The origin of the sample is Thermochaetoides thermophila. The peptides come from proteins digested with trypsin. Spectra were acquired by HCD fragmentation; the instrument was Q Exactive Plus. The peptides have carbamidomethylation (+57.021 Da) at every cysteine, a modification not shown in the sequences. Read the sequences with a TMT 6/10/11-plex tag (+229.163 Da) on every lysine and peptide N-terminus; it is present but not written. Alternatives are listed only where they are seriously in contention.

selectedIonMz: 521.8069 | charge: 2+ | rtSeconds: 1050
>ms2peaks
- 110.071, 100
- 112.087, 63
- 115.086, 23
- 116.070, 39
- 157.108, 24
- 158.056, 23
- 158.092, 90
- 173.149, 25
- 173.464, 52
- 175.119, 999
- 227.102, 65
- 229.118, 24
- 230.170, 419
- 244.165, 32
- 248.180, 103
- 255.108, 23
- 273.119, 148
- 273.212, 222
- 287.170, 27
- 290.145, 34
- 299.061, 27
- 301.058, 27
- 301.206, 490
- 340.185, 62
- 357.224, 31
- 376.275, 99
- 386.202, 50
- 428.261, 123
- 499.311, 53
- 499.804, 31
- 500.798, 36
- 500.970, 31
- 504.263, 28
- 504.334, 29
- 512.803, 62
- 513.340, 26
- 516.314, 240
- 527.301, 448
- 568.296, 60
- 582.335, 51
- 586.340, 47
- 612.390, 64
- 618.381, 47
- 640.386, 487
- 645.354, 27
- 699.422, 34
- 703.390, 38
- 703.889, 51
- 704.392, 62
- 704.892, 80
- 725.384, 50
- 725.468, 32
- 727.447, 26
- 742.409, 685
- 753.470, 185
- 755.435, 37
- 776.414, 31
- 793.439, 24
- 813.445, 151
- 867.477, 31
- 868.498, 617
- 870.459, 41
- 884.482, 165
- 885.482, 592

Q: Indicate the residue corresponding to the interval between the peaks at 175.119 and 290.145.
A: The gap comes to 115.026. The residue that fits is aspartate (D), residue mass 115.027.

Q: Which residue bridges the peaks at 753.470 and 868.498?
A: The separation is 115.028, consistent with aspartate (D) at residue mass 115.027.

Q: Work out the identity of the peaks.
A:
ion	m/z
y1	175.119
y2	290.145
y4	516.314
y5	645.354
y6	742.409
b1	301.206
b3	527.301
b4	640.386
b5	753.470
b6	868.498
y1-H2O	157.108
y1-NH3	158.092
y2-NH3	273.119
y3-NH3	386.202
y6-NH3	725.384
a1	273.212
a3	499.311
a4	612.390
prec-H2O^2	512.803
PE internal	227.102
LD internal	229.118
PEL internal	340.185
PELLD internal	568.296
imm R-NH3	112.087
whole tag	230.170

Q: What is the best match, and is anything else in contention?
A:
1. APELLDR	near certain

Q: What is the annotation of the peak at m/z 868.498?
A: That's b6 at m/z 868.498, in other words the first 6 residues (APELLD), charge 1+.

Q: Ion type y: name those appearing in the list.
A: y1, y2, y4, y5 and y6.

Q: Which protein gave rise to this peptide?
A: Probable methionine--tRNA ligase, mitochondrial (CTHT_0061510, G0SFC0, Chaetomium thermophilum), residues 482 to 488.